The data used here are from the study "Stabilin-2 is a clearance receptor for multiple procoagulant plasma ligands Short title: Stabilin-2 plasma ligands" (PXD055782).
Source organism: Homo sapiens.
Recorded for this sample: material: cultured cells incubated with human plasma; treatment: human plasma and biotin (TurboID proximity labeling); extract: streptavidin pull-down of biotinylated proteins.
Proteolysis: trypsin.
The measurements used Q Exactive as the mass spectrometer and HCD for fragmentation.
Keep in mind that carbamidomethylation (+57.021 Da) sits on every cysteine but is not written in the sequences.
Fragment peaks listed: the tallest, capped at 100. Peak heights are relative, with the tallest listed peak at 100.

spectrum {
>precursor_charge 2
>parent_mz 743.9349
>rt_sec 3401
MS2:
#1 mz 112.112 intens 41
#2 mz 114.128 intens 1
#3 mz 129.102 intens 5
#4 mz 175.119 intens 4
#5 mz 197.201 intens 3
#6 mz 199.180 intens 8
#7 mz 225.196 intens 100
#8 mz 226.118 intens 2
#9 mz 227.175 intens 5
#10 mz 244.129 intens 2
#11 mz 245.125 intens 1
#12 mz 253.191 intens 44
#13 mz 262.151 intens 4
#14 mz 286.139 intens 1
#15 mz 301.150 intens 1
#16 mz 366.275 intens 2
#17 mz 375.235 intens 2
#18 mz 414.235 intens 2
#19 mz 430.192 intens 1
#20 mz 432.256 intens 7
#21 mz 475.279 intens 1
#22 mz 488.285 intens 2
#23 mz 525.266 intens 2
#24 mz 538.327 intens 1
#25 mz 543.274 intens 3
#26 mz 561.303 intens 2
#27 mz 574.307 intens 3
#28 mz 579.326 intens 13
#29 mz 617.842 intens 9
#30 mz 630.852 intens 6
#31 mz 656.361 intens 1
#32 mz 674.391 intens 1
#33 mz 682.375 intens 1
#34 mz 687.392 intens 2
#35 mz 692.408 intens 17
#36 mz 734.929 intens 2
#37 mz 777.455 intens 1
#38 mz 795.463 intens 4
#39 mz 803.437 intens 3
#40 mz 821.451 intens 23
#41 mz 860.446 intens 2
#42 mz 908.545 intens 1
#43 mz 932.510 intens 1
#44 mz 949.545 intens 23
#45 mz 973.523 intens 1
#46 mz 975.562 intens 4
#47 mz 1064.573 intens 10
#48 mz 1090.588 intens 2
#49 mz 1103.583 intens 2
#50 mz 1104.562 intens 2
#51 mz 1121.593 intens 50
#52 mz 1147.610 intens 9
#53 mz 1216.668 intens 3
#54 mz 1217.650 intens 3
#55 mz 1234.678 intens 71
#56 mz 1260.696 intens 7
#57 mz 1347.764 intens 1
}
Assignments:
m/z 112.112: a1
m/z 175.119: y1
m/z 199.180: internal II-CO
m/z 225.196: a2
m/z 227.175: internal II
m/z 244.129: internal DK
m/z 245.125: y2-NH3
m/z 253.191: b2
m/z 262.151: y2
m/z 286.139: internal IGD
m/z 301.150: internal GDK
m/z 366.275: b3
m/z 375.235: y3
m/z 414.235: internal IGDK
m/z 430.192: internal GDKE
m/z 432.256: y4
m/z 475.279: y8++
m/z 538.327: b5
m/z 561.303: y10++
m/z 579.326: y5
m/z 617.842: y11++
m/z 674.391: y12++
m/z 692.408: y6
m/z 734.929: precursor-H2O++
m/z 777.455: b7-H2O
m/z 795.463: b7
m/z 803.437: y7-H2O
m/z 821.451: y7
m/z 908.545: b8
m/z 949.545: y8
m/z 1064.573: y9
m/z 1103.583: y10-H2O
m/z 1104.562: y10-NH3
m/z 1121.593: y10
m/z 1216.668: y11-H2O
m/z 1217.650: y11-NH3
m/z 1234.678: y11
m/z 1347.764: y12
Proposed sequence: [Delta:H(2)C(2)]-LIIGDKEIFGISR, 80%